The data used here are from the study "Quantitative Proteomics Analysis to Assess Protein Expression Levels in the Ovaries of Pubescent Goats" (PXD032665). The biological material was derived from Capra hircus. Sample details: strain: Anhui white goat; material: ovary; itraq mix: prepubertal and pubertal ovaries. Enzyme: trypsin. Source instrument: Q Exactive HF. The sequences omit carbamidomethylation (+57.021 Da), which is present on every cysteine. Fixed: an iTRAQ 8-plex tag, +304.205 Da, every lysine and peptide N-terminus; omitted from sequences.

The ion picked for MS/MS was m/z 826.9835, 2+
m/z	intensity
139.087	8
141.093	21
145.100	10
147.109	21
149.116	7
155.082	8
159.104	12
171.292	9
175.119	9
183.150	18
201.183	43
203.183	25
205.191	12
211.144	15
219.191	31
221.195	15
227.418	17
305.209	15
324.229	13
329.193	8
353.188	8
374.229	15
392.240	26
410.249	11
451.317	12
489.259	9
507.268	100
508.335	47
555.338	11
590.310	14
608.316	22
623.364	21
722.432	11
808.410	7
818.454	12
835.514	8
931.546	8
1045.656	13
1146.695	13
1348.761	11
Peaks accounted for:
183.150	internal PI-28
211.144	internal PI
305.209	intact tag
324.229	internal PIL
392.240	b1
451.317	y1
489.259	b2-18
507.268	b2
508.335	y2
590.310	b3-18
608.316	b3
623.364	y3
722.432	y4
818.454	b5
835.514	y5
931.546	b6
1045.656	y7
1146.695	y8
Plausible peptides:
  SN(+0.98)TPILVDGK (0.99)
PTMs: deamidation on N2 | Precursor mass error: -4.9 ppm | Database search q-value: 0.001 | Precursor neutral mass: 1651.952 Da | Order taken from the database: P4-I5